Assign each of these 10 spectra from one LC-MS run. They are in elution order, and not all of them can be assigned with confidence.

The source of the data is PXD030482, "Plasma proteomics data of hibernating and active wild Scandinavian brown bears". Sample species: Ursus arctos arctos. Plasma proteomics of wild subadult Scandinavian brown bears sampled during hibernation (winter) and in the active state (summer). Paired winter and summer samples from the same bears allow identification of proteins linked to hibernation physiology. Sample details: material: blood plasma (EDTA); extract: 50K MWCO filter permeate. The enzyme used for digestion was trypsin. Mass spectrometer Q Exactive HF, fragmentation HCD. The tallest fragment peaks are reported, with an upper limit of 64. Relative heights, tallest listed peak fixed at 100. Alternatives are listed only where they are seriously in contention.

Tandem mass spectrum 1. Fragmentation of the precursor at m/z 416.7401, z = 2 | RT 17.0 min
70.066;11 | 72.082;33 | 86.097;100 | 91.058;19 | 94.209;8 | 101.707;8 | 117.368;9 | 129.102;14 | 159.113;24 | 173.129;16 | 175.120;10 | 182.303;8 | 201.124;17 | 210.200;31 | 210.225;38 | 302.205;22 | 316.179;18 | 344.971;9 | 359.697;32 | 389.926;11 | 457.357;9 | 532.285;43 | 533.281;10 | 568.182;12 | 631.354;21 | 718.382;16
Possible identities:
  LSVDKNR with an M+1 precursor (probable, 95%)
Formula: C34H62N12O12
Order not shown by the fragments: D4-N6
Peak assignments:
mz,ion
175.120,y1
532.285,y4
631.354,y5
316.179,y5(2+)
718.382,y6
359.697,y6(2+)
201.124,b2
173.129,a2
72.082,Imm-V
86.097,Imm-L/I

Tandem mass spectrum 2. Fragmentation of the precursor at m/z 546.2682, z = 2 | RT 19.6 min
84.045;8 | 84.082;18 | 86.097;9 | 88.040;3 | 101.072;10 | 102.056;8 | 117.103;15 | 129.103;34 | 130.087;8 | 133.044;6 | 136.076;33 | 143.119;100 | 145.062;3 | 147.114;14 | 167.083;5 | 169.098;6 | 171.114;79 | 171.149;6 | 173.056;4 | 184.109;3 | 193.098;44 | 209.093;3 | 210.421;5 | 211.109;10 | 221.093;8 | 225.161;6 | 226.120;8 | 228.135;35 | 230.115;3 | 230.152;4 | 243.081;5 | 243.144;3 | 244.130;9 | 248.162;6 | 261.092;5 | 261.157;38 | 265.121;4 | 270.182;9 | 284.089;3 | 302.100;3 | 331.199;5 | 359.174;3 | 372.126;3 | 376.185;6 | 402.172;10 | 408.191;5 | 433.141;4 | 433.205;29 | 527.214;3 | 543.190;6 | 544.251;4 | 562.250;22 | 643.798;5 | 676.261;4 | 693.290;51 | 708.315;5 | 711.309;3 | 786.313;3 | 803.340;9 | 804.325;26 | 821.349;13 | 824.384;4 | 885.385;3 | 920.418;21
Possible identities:
  AVVQMEGDNK with an M+1 precursor (confident, 99%)
Formula: C44H75N13O17S
Order not shown by the fragments: A1-V2
Peak assignments:
mz,ion
147.114,y1
261.157,y2
376.185,y3
433.205,y4
562.250,y5
693.290,y6
821.349,y7
920.418,y8
171.114,b2
270.182,b3
129.103,y1-H2O
130.087,y1-NH3
244.130,y2-NH3
676.261,y6-NH3
803.340,y7-H2O
804.325,y7-NH3
402.172,y7-H2O(2+)
143.119,a2
145.062,internal GD-CO
173.056,internal GD
228.135,internal VQ
243.081,internal ME-H2O
261.092,internal ME
284.089,internal EGD-H2O
302.100,internal EGD
359.174,internal VQM
433.141,internal MEGD
84.045,Imm-E-H2O
84.082,Imm-K-NH3
88.040,Imm-D
101.072,Imm-Q
102.056,Imm-E

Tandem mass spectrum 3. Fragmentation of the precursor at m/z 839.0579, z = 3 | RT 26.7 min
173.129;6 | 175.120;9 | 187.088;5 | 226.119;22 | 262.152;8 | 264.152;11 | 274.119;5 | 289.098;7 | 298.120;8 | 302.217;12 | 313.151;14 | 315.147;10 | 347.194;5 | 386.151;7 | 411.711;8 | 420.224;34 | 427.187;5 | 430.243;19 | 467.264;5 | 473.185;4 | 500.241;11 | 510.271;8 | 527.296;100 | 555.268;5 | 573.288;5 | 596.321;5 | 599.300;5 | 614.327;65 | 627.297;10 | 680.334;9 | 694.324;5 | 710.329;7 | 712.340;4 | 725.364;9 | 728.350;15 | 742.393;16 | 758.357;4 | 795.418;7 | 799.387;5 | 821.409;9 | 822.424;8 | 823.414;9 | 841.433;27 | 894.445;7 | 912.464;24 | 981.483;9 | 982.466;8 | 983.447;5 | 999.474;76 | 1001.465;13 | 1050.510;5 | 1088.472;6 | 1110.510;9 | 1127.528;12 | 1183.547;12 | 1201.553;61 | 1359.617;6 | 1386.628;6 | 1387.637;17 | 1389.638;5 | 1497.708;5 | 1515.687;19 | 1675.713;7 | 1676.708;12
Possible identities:
  LSTGMHTLASSDWQC(cam)PQSPPASR with an M+1 precursor (confident, 99%)
Formula: C105H164N32O36S2
Order not shown by the fragments: L1-H6, S10-D12, P20-A21
Peak assignments:
mz,ion
175.120,y1
262.152,y2
430.243,y4
527.296,y5
264.152,y5(2+)
614.327,y6
742.393,y7
420.224,y8(2+)
1127.528,y10
627.297,b6
728.350,b7
841.433,b8
912.464,b9
1201.553,b12
1387.637,b13
694.324,b13(2+)
1515.687,b14
758.357,b14(2+)
1675.713,b15
510.271,y5-NH3
596.321,y6-H2O
725.364,y7-NH3
822.424,y8-NH3
411.711,y8-NH3(2+)
1110.510,y10-NH3
555.268,y10-H2O(2+)
710.329,b7-H2O
823.414,b8-H2O
894.445,b9-H2O
981.483,b10-H2O
1183.547,b12-H2O
1497.708,b14-H2O
173.129,a2
599.300,a6
226.119,internal PQ
289.098,internal QC(cam)
313.151,internal PQS
315.147,internal WQ
386.151,internal QC(cam)P
473.185,internal C(cam)PQS
1676.708,b15 isotope

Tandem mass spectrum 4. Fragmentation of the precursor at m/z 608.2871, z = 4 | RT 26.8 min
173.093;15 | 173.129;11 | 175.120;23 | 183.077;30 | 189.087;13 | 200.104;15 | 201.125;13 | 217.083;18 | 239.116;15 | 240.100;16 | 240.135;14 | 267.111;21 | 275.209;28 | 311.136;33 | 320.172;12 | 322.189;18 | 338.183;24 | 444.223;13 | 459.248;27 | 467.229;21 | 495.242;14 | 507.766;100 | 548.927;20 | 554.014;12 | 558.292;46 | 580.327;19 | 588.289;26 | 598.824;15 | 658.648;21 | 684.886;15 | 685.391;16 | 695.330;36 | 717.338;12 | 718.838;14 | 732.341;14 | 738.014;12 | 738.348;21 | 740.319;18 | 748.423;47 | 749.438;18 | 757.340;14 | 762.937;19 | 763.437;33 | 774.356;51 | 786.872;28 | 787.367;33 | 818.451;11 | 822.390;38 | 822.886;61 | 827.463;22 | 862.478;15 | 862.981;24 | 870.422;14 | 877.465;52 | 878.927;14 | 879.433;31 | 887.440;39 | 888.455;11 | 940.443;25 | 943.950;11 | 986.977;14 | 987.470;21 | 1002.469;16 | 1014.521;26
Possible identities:
  EAQQSEIAHRYN(deam)DLGEEHFR (probable, 85%)
Formula: C103H152N32O37
Precursor mass error: +8.1 ppm
Order not shown by the fragments: E1-Q4, R10-N12
Peak assignments:
mz,ion
175.120,y1
322.189,y2
459.248,y3
588.289,y4
717.338,y5
774.356,y6
887.440,y7
444.223,y7(2+)
1002.469,y8
718.838,y11(2+)
787.367,y12(2+)
822.886,y13(2+)
548.927,y13(3+)
879.433,y14(2+)
943.950,y15(2+)
987.470,y16(2+)
658.648,y16(3+)
757.340,y6-NH3
870.422,y7-NH3
183.077,b2-H2O
311.136,b3-H2O
173.093,a2

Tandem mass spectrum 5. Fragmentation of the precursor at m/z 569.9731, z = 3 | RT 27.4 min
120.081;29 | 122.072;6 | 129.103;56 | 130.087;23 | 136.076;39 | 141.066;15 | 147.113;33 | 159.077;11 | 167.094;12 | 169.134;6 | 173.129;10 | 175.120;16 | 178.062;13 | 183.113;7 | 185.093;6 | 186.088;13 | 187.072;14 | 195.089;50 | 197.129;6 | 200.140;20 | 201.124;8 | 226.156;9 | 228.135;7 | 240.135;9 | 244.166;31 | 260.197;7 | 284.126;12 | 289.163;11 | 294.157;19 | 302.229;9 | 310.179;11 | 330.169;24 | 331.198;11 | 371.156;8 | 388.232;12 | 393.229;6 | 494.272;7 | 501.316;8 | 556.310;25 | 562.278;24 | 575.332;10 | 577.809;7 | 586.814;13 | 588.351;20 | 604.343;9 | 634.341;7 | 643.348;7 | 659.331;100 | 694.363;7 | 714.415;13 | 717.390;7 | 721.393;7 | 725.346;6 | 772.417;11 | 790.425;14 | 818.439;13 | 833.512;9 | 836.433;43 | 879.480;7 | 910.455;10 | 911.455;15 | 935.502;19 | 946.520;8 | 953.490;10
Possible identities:
  AALHTVQDVLPGC(cam)AVR with an M+1 precursor (confident, 99%)
Formula: C73H123N23O22S
Order not shown by the fragments: A2-H4, V6-Q7, G12-V15
Peak assignments:
mz,ion
175.120,y1
562.278,y5
659.331,y6
330.169,y6(2+)
772.417,y7
818.439,y15(2+)
393.229,b4
494.272,b5
721.393,b7
836.433,b8
935.502,b9
575.332,b6-H2O

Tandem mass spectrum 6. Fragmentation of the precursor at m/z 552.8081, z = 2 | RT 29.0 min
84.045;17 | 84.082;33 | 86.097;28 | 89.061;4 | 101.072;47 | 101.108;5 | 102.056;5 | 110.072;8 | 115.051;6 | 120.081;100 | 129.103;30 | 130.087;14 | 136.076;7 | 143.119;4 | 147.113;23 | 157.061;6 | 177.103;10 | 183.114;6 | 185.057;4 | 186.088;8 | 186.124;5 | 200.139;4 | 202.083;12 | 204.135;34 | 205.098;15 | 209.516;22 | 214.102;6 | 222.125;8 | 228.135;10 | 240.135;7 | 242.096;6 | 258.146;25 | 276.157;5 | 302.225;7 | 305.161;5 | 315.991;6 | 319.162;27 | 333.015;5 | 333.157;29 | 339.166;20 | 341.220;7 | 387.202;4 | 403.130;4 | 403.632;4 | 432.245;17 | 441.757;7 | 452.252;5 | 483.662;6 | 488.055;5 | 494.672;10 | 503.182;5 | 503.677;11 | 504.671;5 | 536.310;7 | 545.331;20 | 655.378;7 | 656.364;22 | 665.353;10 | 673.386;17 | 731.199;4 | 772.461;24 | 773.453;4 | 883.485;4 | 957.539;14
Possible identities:
  FGQVQLLDGK (confident, 99%)
Formula: C50H81N13O15
Precursor mass error: +3.7 ppm
Termini: one end was not made by the enzyme
Order not shown by the fragments: none
Peak assignments:
mz,ion
147.113,y1
204.135,y2
319.162,y3
432.245,y4
545.331,y5
673.386,y6
772.461,y7
957.539,y9
205.098,b2
333.157,b3
129.103,y1-H2O
130.087,y1-NH3
186.124,y2-H2O
655.378,y6-H2O
656.364,y6-NH3
441.757,y8-H2O(2+)
177.103,a2
305.161,a3
186.088,internal GQ
200.139,internal QV-CO
228.135,internal QV
341.220,internal VQL
84.045,Imm-Q-NH3
84.082,Imm-K-NH3
86.097,Imm-L/I
101.072,Imm-Q
101.108,Imm-K
120.081,Imm-F

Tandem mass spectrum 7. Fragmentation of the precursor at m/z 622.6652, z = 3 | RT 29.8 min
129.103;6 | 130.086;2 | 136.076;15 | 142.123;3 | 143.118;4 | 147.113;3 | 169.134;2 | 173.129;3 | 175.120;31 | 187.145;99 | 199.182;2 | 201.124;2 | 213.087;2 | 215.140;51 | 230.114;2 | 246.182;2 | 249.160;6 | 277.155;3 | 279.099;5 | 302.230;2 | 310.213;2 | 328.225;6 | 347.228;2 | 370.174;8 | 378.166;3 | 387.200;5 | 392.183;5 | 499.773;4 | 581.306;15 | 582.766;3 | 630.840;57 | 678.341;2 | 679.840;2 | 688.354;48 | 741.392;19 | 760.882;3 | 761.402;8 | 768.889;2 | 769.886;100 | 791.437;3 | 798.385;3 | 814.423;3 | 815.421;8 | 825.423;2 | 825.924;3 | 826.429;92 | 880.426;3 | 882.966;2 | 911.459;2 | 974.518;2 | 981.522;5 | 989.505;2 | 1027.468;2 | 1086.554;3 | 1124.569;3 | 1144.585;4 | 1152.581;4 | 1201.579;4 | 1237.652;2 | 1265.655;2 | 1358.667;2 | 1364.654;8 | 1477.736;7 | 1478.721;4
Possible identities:
  TLIYDVYTRPSGIPDR (likely, 75%)
Peak assignments:
mz,ion
175.120,y1
387.200,y3
741.392,y7
499.773,y9(2+)
581.306,y10(2+)
630.840,y11(2+)
688.354,y12(2+)
769.886,y13(2+)
826.429,y14(2+)
882.966,y15(2+)
215.140,b2
328.225,b3
370.174,y3-NH3
981.522,y9-NH3
1144.585,y10-NH3
1358.667,y12-NH3
679.840,y12-NH3(2+)
760.882,y13-H2O(2+)
310.213,b3-H2O
187.145,a2
213.087,internal PD
249.160,internal IY-CO
277.155,internal IY
279.099,internal YD
378.166,internal YDV
392.183,internal IYD
136.076,Imm-Y

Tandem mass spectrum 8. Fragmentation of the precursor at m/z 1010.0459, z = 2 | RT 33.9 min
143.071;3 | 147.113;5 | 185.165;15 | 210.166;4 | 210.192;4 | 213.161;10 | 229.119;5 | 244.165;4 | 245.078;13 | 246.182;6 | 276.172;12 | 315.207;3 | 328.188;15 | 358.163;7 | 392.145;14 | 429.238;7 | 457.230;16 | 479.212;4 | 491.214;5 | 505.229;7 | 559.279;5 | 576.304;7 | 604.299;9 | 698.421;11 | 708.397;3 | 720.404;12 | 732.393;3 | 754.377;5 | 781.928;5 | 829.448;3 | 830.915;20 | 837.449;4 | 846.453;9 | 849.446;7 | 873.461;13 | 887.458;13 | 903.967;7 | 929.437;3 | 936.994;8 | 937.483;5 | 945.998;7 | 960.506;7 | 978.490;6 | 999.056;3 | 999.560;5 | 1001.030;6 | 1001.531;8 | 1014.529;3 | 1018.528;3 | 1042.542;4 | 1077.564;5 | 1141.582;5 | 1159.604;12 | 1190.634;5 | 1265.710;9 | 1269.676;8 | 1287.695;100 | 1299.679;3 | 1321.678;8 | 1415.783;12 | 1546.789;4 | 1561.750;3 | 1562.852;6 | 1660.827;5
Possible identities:
  VLDEFKPLVEEPQNLVK with a sodium ion in place of a proton (+21.982 Da); the site is not settled (probable, 90%)
Peak assignments:
mz,ion
147.113,y1
246.182,y2
698.421,y6
849.446,y7
978.490,y8
1077.564,y9
1190.634,y10
1287.695,y11
1415.783,y12
708.397,y12(2+)
1562.852,y13
781.928,y13(2+)
846.453,y14(2+)
903.967,y15(2+)
960.506,y16(2+)
213.161,b2
328.188,b3
457.230,b4
604.299,b5
732.393,b6
829.448,b7
1321.678,b11
1546.789,b13
1660.827,b14
830.915,b14(2+)
887.458,b15(2+)
936.994,b16(2+)
1269.676,y11-H2O
837.449,y14-H2O(2+)
185.165,a2
429.238,a4
576.304,a5
1001.030,precursor-H2O(2+)
1001.531,precursor-NH3(2+)
229.119,internal LD
245.078,internal DE
276.172,internal FK
358.163,internal LDE
392.145,internal DEF
505.229,internal LDEF

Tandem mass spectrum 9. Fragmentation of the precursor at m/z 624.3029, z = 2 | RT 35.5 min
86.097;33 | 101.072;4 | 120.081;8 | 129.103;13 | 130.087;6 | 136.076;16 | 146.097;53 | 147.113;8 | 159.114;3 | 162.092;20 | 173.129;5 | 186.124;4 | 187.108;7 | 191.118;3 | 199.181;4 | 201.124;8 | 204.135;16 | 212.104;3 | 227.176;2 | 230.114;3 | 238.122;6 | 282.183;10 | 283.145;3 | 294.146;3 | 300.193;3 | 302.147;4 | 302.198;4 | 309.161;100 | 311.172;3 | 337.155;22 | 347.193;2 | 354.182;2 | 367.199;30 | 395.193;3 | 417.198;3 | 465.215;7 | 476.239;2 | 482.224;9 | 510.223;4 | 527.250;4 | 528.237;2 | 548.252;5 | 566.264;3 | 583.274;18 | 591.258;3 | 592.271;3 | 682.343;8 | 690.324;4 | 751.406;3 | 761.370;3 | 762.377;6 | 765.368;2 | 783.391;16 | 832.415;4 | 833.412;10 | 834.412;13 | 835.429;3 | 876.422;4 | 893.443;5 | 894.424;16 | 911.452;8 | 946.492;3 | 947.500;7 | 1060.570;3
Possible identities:
  (+26)-YFQTVTDYGK (probable, 85%)
Precursor mass error: +3.4 ppm
Order not shown by the fragments: Y1-F2
Peak assignments:
mz,ion
147.113,y1
204.135,y2
367.199,y3
482.224,y4
583.274,y5
682.343,y6
783.391,y7
911.452,y8
337.155,b2
465.215,b3
566.264,b4
129.103,y1-H2O
130.087,y1-NH3
186.124,y2-H2O
187.108,y2-NH3
893.443,y8-H2O
894.424,y8-NH3
548.252,b4-H2O
162.092,a1
309.161,a2
173.129,internal TV-CO
201.124,internal TV
212.104,internal QT-H2O
230.114,internal QT
417.198,internal TVTD
101.072,Imm-Q
120.081,Imm-F
136.076,Imm-Y

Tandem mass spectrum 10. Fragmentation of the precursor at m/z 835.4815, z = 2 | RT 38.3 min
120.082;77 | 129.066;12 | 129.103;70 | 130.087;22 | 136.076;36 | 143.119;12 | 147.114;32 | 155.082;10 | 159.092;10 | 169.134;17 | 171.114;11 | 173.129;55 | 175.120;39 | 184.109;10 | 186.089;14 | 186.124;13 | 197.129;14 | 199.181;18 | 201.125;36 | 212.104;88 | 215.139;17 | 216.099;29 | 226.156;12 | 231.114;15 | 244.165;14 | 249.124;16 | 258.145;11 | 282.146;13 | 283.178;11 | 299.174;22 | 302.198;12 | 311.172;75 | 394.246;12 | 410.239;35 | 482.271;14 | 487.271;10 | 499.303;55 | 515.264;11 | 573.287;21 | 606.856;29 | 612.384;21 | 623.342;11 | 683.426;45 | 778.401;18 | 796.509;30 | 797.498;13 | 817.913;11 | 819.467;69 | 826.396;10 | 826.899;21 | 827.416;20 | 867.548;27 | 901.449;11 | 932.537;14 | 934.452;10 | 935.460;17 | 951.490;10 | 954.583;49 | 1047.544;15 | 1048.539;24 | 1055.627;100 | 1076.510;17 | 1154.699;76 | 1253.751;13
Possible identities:
  GFPNVVTSAIALPNIR with an M+1 precursor (confident, 99%)
Formula: C76H125N21O21
Order not shown by the fragments: G1-V5, P13-I15
Peak assignments:
mz,ion
175.120,y1
499.303,y4
612.384,y5
683.426,y6
796.509,y7
867.548,y8
954.583,y9
1055.627,y10
1154.699,y11
515.264,b5
482.271,y4-NH3
487.271,a5
311.172,internal PNV
120.082,Imm-F